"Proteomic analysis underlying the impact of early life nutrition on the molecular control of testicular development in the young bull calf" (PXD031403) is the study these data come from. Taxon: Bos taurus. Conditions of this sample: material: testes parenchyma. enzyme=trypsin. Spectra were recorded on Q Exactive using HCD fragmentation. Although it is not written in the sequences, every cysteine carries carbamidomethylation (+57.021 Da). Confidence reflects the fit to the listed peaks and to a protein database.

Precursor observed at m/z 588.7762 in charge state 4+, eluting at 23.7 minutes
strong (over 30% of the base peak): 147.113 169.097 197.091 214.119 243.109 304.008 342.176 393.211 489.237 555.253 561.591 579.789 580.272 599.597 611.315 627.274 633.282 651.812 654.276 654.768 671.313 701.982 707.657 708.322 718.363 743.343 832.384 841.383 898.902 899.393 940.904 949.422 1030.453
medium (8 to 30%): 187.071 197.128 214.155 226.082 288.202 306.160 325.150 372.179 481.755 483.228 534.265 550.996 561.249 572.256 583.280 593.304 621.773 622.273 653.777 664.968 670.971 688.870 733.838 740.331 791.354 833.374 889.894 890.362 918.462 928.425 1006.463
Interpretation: VNQLTDTDYHTTSQHPETHK (confidence 99%)
Mods: none; Molecular formula: C99H150N30O37; Error: -0.9 ppm; Matched intensity: 39%; Backbone bonds with an ion: 10 of 19; Measured neutral mass: 2351.076 Da
Peak annotations:
147.113,y1
197.091,b2-17
214.119,b2
306.160,y5(2+)
325.150,b3-17
342.176,b3
489.237,y12(3+)
561.249,y14(3+)
583.280,y10(2+)
593.304,y5-18
599.597,y15(3+)
611.315,y5
633.282,y16(3+)
651.812,y11(2+)
670.971,y17(3+)
832.384,y14-18(2+)
841.383,y14(2+)
889.894,y15-18(2+)
898.902,y15(2+)
940.904,y16-17(2+)
949.422,y16(2+)